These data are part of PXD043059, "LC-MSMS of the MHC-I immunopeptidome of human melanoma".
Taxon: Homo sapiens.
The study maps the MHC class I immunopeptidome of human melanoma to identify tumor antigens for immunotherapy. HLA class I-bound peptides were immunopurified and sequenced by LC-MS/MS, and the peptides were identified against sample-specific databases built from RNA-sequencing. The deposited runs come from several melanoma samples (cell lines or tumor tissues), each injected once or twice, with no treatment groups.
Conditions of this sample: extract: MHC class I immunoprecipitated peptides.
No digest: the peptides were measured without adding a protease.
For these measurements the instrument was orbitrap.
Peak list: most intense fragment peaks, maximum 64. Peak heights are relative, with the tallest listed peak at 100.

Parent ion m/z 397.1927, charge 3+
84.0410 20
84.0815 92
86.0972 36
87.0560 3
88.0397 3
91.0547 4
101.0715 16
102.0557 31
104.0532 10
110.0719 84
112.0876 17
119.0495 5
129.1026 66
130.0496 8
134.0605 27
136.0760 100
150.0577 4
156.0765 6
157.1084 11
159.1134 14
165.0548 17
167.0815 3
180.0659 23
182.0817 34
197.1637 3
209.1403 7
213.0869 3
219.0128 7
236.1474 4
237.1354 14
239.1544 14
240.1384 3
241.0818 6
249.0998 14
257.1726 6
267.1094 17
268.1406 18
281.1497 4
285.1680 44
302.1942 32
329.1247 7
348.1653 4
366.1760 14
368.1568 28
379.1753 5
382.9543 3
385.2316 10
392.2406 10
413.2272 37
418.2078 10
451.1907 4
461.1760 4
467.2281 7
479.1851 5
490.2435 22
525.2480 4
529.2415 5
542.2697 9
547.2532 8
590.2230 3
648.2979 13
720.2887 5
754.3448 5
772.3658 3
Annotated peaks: y1 182.0817, y2 281.1497, y3 418.2078, y4 547.2532, y5 648.2979, b2 285.1680, b3 413.2272, b4 542.2697, b6 772.3658, y4-H2O 529.2415, b2-NH3 268.1406, b4-NH3 525.2480, b6-H2O 754.3448, a2 257.1726, a3 385.2316, internal-EHV-H2O 348.1653, internal-EHV 366.1760, internal-TEH 368.1568, internal-TEHV 467.2281, Imm-Q 101.0715, Imm-E 102.0557, Imm-H 110.0719, Imm-R-NH3 112.0876, Imm-Y 136.0760
Best candidate: RQQETEHVY
Estimated probability: 99%
Other contenders: none close
Modified residues: none
Elemental formula: C50H76N16O18
Calculated monoisotopic mass: 1188.5523 Da
Precursor mass error: +3.3 ppm
Share of listed intensity explained: 48%
Bond coverage: 7 of 8
Protein: Myomegalin (PDE4DIP, Q5VU43)
Protein positions: 94-102
Measured neutral mass: 1188.556 Da
Order not fixed by the main ion series: R1-Q2